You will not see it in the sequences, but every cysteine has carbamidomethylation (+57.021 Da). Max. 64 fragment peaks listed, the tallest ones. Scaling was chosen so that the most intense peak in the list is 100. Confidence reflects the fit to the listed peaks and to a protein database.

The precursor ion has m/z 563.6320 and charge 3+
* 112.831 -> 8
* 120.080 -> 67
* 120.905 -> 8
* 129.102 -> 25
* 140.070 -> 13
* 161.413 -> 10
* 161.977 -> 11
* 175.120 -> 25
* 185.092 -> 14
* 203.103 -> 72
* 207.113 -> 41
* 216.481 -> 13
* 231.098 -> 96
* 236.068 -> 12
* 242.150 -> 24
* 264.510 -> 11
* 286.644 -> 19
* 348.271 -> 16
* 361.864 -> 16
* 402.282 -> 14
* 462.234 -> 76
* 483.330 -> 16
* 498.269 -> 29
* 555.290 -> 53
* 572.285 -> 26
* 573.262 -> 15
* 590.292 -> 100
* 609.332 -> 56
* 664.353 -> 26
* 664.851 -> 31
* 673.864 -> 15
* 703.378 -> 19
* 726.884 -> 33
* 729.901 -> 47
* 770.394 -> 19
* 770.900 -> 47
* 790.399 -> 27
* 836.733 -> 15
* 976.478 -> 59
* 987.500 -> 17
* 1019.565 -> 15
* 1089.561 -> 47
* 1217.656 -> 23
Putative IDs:
* TELQKLGESLQSAER | 99%
Mods: none
Formula: C70H121N21O27
Calculated monoisotopic mass: 1687.8741 Da
Error: +0.1 ppm
Backbone bonds with an ion: 8 of 14
From protein: Kinesin-like protein KIF20A (KIF20A, O95235)
Species: Homo sapiens
Identified fragments: 175.120 y_1, 203.103 a_2, 231.098 b_2, 242.150 int LQ, 286.644 y_5-H2O^2+, 462.234 y_4, 483.330 int LQKL, 572.285 y_5-H2O, 573.262 y_5-NH3, 590.292 y_5, 609.332 y_11^2+, 664.353 y_12-H2O^2+, 664.851 y_12-NH3^2+, 703.378 y_6, 729.901 y_13^2+, 976.478 y_9, 1089.561 y_10, 1217.656 y_11

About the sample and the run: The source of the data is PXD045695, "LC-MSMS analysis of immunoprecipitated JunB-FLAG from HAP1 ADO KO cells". Sampled organism(s): Homo sapiens. Conditions of this sample: strain: HAP1; material: cells; genotype: ADO knockout, transfected with JUNB-FLAG plasmid; health: chronic myelogenous leukemia derived cell line; treatment: non-targeting control siRNA; dose: 25 nM siRNA; medium: IMDM; extract: JUNB-FLAG immunoprecipitation (Flag-Trap), Arg-C digest. The measurements used Orbitrap Eclipse as the mass spectrometer and HCD for fragmentation.